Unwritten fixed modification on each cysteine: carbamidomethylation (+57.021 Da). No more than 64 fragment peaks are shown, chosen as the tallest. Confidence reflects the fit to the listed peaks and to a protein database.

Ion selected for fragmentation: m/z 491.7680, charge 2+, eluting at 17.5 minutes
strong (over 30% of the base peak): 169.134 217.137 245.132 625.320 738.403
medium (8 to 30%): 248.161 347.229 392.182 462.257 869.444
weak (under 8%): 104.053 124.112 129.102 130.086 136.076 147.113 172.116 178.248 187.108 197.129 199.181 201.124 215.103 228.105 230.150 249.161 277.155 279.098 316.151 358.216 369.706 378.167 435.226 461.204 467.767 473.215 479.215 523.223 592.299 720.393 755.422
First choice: none found
Precursor neutral mass: 981.521 Da

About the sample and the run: The sample was obtained from Homo sapiens. The sample: material: blood plasma IgG; clinical group: healthy control. Protease for the digest: trypsin. Instrument: Orbitrap Fusion Lumos, HCD.